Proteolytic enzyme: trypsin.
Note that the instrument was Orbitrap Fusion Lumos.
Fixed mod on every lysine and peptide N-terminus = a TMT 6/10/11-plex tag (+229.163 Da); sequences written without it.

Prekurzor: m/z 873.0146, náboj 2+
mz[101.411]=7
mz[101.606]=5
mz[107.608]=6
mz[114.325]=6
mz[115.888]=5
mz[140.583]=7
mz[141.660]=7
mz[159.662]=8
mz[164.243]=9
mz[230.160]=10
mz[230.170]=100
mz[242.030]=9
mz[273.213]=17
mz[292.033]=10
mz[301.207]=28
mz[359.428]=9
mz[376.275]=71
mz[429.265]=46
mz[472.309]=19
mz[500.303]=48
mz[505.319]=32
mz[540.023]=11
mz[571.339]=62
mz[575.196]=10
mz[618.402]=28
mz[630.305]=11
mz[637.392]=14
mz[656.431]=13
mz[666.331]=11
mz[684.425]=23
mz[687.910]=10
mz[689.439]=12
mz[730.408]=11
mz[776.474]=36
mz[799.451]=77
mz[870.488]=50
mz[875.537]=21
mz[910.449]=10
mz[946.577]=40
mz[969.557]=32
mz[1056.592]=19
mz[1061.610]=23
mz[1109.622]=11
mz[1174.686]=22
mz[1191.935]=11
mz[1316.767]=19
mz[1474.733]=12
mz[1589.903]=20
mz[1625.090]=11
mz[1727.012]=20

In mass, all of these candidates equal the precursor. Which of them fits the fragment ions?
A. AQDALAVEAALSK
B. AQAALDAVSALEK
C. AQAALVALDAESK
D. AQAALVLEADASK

Best fit: B
The b and y ion matches total 6 for A, 19 for B, 9 for C and 9 for D.

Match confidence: 0.99
What each peak is:
m/z 230.170: cleaved tag
m/z 273.213: a1
m/z 301.207: b1
m/z 376.275: y1
m/z 429.265: b2
m/z 472.309: a3
m/z 500.303: b3
m/z 505.319: y2
m/z 571.339: b4
m/z 618.402: y3
m/z 656.431: a5
m/z 684.425: b5
m/z 689.439: y4
m/z 776.474: y5
m/z 799.451: b6
m/z 870.488: b7
m/z 875.537: y6
m/z 946.577: y7
m/z 969.557: b8
m/z 1056.592: b9
m/z 1061.610: y8
m/z 1109.622: b10-H2O
m/z 1174.686: y9
m/z 1316.767: y11